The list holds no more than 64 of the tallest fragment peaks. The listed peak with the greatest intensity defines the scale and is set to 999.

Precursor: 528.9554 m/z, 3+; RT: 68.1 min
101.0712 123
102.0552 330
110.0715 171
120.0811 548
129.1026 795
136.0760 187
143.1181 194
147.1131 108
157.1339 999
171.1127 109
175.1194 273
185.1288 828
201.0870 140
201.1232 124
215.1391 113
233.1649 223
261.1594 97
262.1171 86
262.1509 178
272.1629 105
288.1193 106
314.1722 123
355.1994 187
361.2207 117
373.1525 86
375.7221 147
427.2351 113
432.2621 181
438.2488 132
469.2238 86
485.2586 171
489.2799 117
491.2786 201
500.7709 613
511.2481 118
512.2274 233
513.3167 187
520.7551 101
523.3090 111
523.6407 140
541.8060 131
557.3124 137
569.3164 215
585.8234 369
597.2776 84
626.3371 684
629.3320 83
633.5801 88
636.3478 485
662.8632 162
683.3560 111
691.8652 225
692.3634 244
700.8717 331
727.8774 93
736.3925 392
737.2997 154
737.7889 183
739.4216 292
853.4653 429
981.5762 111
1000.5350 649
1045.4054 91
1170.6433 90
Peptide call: LAETGIFNLGHAVSR
Estimated confidence: firm, 99%
Monoisotopic mass: 1583.8420 Da
Intensity explained: 69%
Cleavages seen: 14 of 14
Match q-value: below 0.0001
Precursor neutral mass: 1583.844 Da
Order taken from the database: none
Annotated peaks:
y1 175.12
y2 262.15
y3 361.22
y4 432.26
y5 569.32
y6 626.34
y7 739.42
y8 853.47
y8++ 427.24
y9 1000.54
y9++ 500.77
y10++ 557.31
y11 1170.64
y11++ 585.82
y12++ 636.35
y13++ 700.87
y14++ 736.39
b2 185.13
b3 314.17
y13-H2O++ 691.87
y14-NH3++ 727.88
a2 157.13
int. GI-CO 143.12
int. GI 171.11
int. AE 201.09
int. IF-CO 233.16
int. IF 261.16
int. FN 262.12
int. TGI 272.16
int. ETG 288.12
immonium E 102.06
immonium H 110.07
immonium F 120.08
y13-H2O++ M+1 692.36

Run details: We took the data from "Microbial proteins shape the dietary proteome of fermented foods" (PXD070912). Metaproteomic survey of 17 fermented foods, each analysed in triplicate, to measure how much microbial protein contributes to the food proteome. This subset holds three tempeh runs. The sample: material: tempeh; extract: SDS lysate, S-Trap tryptic peptides. The proteins had been digested by trypsin. The spectra come from Orbitrap Exploris 480, and fragmentation was by HCD.